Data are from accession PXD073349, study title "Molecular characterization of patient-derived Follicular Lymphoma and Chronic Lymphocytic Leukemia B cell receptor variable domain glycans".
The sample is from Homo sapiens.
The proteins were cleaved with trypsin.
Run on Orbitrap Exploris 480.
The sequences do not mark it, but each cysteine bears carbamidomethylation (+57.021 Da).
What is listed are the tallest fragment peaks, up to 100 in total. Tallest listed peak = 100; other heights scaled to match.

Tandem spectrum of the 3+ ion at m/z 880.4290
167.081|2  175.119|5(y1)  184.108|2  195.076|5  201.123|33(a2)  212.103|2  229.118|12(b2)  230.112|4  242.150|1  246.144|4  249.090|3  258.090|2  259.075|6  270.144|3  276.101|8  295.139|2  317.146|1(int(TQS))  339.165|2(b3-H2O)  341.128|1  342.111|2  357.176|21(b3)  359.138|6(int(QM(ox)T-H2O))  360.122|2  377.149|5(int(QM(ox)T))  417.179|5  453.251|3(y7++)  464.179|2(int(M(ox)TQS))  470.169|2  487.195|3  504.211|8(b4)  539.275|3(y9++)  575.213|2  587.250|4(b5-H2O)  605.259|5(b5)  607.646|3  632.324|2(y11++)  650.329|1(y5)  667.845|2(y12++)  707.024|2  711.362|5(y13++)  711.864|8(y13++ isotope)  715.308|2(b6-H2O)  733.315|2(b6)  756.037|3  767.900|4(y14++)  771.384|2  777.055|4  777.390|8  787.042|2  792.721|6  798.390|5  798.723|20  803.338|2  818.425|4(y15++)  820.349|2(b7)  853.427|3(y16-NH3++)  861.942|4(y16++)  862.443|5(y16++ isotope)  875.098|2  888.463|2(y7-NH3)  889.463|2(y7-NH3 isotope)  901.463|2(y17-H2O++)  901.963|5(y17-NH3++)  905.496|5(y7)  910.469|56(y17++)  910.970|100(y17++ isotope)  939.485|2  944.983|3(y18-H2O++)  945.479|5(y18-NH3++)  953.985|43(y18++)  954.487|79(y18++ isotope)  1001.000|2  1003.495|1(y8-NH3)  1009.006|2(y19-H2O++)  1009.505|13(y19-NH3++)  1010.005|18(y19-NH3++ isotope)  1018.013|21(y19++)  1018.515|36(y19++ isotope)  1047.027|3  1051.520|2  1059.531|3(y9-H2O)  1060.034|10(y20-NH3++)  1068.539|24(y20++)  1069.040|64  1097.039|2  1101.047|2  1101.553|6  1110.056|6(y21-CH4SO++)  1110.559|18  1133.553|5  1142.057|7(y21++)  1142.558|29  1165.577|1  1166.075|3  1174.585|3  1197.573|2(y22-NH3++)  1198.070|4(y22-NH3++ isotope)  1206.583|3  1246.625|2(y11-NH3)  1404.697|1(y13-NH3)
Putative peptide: DIQM(ox)TQSPSTLSASVGDRVTITCR (very strong)
PTMs: oxidation on M4; Elemental formula: C106H183N33O41S2; Matched intensity: 70%; Bonds covered: 16 of 23; Precursor neutral mass: 2638.265 Da; Order not shown by the fragments: D1-I2, S14-V15, G16-D17, R18-V19, T20-C23